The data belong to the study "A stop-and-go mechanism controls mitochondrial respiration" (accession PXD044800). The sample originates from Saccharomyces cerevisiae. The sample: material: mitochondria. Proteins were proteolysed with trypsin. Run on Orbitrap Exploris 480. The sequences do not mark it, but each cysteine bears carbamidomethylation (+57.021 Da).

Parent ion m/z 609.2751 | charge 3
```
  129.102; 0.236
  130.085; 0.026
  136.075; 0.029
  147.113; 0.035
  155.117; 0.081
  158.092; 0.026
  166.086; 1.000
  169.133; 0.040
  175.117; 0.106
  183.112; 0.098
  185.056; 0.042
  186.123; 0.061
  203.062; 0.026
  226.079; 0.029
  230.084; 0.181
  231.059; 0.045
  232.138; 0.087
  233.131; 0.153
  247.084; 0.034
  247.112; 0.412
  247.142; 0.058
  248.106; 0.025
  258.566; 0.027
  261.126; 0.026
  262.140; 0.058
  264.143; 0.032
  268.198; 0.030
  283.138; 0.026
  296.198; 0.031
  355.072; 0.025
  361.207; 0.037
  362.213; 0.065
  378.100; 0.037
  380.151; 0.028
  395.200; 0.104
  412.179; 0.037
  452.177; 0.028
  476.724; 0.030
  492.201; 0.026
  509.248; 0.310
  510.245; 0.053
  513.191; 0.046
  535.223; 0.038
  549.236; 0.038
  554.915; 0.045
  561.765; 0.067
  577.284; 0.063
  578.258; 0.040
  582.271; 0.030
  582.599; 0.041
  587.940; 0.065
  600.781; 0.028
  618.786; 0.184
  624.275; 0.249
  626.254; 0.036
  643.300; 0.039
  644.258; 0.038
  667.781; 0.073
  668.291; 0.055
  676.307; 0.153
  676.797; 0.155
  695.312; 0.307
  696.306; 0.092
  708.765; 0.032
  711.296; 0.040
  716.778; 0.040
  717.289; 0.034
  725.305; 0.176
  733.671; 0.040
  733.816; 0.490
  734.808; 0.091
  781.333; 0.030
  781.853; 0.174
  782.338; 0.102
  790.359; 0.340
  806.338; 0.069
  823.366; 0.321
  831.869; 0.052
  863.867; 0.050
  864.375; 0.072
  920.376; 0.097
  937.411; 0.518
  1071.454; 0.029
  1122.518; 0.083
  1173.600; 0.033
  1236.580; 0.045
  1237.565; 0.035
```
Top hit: VM[+15.9949]LN[+0.9840]DNGKNQADNYGR [moderate, 75%] / VM[+15.9949]LNDN[+0.9840]GKNQADNYGR [very weak, 20%]
Protein match: Mitochondrial inner membrane m-AAA protease component YTA12 (YTA12, P40341); Observed mass: 1824.803 Da
Peak annotations (first sequence): {"136.075": "Y immonium", "158.092": "y1-NH3", "175.117": "y1", "183.112": "b2-CH4SO", "186.123": "internal GK", "231.059": "internal N[+0.9840]D", "232.138": "y2", "233.131": "internal M[+15.9949]L-CO", "247.112": "b2", "261.126": "internal M[+15.9949]L", "296.198": "b3-CH4SO", "395.200": "y3", "509.248": "y4", "561.765": "y10++", "587.940": "p-CH4SO+++", "618.786": "y11++", "624.275": "y5", "667.781": "y12-NH3++", "676.307": "y12++", "695.312": "y6", "725.305": "y13-NH3++", "733.816": "y13++", "781.853": "y14-NH3++", "790.359": "y14++", "806.338": "y7-NH3", "823.366": "y7", "863.867": "y15++", "864.375": "y15++ isotope", "920.376": "y8-NH3", "937.411": "y8", "1122.518": "y10", "1236.580": "y11"}